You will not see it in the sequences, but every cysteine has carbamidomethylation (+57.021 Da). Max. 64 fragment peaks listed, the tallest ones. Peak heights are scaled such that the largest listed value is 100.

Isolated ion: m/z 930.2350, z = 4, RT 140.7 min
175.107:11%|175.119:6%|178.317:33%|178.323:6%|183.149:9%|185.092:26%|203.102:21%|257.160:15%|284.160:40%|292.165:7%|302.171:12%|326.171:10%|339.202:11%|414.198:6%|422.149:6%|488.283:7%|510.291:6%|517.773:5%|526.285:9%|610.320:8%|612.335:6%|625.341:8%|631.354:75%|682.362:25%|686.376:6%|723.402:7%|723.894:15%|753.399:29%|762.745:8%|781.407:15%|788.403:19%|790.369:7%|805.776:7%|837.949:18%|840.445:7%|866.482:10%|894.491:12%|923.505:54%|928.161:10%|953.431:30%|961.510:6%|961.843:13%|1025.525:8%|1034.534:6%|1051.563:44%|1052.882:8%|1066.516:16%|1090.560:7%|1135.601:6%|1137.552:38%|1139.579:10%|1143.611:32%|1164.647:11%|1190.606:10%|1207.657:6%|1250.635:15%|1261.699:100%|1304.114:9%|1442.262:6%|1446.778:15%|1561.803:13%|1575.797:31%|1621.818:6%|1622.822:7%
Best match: TTVFNCLTGFYKPSGGSILLDGQPIQGLAGHEIAR
Conf.: confident, 99%
PTMs: only the fixed ones
Chemical formula: C166H261N45O50S
Error: +3.3 ppm
Bonds covered: 20 of 34
Interpreted peaks: 175.107 is a2; 175.119 is y1; 185.092 is b2-H2O; 203.102 is b2; 284.160 is b3-H2O; 292.165 is int. YK; 302.171 is b3; 339.202 is int. QPI; 414.198 is int. LDGQ; 422.149 is int. FNC; 488.283 is y4; 517.773 is y10-NH3++; 526.285 is y10++; 625.341 is y5; 631.354 is y12++; 682.362 is y6; 686.376 is y13-H2O++; 723.894 is y14++; 753.399 is y7; 762.745 is y23+++; 781.407 is y15++; 837.949 is y16++; 866.482 is y8; 894.491 is y17++; 923.505 is y9; 961.510 is y28+++; 961.843 is y28+++ iso1; 1034.534 is y10-NH3; 1051.563 is y10; 1090.560 is y31+++; 1139.579 is y32+++; 1143.611 is y23++; 1164.647 is y11; 1207.657 is y24++; 1261.699 is y12; 1446.778 is y14; 1561.803 is y15

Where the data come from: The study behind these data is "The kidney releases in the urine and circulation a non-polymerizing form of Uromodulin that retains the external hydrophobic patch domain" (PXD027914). Peptides were produced with trypsin as the protease. Fragmented using HCD.